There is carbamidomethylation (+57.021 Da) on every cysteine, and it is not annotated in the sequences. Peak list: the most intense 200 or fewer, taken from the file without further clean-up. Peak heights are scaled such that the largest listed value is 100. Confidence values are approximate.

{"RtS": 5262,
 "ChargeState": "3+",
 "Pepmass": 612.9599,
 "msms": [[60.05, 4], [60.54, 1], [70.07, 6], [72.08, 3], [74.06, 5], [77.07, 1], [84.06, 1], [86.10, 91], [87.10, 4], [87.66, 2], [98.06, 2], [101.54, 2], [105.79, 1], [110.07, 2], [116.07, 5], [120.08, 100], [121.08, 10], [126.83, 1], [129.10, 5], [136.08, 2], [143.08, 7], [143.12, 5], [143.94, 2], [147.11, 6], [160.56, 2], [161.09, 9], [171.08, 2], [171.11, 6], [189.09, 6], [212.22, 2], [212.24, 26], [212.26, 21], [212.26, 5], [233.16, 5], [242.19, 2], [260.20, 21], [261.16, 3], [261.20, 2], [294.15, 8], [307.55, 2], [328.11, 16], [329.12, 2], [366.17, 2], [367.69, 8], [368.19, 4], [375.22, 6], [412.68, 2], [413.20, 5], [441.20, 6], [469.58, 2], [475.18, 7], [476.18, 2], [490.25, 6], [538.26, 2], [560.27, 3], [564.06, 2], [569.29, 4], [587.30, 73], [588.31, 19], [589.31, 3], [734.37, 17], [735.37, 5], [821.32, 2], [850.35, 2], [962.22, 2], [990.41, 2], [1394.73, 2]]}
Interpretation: STTYHDDLGLFPDDIK, 0.99
PTMs: none; Monoisotopic mass: 1835.8578 Da; Matched intensity: 81%; Bond coverage: 8 of 15
Fragment assignments: a1 60.05 | immonium P 70.07 | y1^2 74.06 | immonium L/I 86.10 | immonium L/I M+1 87.10 | immonium H 110.07 | immonium F 120.08 | immonium F M+1 121.08 | y1-18 129.10 | immonium Y 136.08 | int LG-28 143.12 | y1 147.11 | a2 161.09 | b2-18 171.08 | int LG 171.11 | b2 189.09 | int LF-28 233.16 | y2-18 242.19 | y2 260.20 | int LF 261.16 | y2 M+1 261.20 | y5^2 294.15 | int PDD 328.11 | int PDD M+1 329.12 | y6^2 367.69 | y6^2 M+1 368.19 | y3 375.22 | int PDDI 441.20 | int FPDD 475.18 | int FPDD M+1 476.18 | y4 490.25 | y5-18 569.29 | y5 587.30 | y5 M+1 588.31 | y5 M+2 589.31 | y6 734.37 | y6 M+1 735.37 | b9 990.41

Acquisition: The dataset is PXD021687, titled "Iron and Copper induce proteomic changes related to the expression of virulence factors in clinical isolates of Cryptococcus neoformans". Sample organism: Cryptococcus neoformans VNI. Cells were broken by bead beating in lysis buffer and the cytoplasmic extract was cleaned on a concentrator gel. Proteins were reduced, alkylated and digested in-gel with trypsin. Label-free nanoLC-MS/MS was run on an EASY-nLC1000 with a Q Exactive HF. Sample details: strain: clinical isolate 2807 (VNI); material: cytoplasmic protein extract of yeast cells; medium: minimal medium. Digested with trypsin. The spectra were recorded on Q Exactive HF.